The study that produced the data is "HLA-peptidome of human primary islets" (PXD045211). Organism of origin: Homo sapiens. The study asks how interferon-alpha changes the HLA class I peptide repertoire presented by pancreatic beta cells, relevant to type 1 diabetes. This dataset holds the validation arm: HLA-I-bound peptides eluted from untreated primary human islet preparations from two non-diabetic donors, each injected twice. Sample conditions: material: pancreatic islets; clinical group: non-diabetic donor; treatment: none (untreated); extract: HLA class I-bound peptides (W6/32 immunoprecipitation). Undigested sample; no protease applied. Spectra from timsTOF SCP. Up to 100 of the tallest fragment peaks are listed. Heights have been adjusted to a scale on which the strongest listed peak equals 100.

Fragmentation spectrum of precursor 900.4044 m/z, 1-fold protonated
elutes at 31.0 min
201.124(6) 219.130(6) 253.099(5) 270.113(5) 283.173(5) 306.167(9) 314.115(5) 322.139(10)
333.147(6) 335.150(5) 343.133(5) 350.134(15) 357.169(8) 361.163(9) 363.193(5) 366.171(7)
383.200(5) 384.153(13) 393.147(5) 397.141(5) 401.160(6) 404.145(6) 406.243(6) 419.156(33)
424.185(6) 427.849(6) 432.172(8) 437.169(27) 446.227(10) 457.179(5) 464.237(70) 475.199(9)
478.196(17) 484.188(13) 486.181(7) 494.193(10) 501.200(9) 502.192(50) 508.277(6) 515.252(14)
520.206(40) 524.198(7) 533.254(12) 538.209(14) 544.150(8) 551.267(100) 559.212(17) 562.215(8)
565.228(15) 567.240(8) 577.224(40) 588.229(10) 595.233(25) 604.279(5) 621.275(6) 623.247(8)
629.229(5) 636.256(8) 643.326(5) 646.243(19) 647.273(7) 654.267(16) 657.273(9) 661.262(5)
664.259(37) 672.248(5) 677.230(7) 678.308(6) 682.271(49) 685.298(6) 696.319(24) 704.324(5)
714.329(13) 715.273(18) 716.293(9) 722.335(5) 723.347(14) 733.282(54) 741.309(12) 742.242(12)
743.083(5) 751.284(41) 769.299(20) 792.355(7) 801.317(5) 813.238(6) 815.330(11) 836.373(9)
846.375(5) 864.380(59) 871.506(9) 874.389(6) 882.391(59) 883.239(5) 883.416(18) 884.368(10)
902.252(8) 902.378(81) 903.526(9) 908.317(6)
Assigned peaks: 201.124: y2-H2O, 219.130: y2, 306.167: y3, 322.139: a3, 350.134: b3, 363.193: y4, 419.156: b4-H2O, 437.169: b4, 446.227: y5-H2O, 464.237: y5, 520.206: b5-H2O, 533.254: y6-H2O, 538.209: b5, 551.267: y6, 567.240: a6, 577.224: b6-H2O, 595.233: b6, 654.267: a7, 664.259: b7-H2O, 682.271: b7, 696.319: y7-H2O, 714.329: y7, 741.309: a8, 751.284: b8-H2O, 769.299: b8, 882.391: parent-H2O
Best hit: DAYSTGSSL 0.99
Chemical formula: C37H57N9O17
Cleavages seen: 7 of 8
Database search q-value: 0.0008
Protein match: Argininosuccinate lyase (ASL, P04424)
Residues: 275-283
Observed mass: 899.397 Da
Order not fixed by the main ion series: D1-A2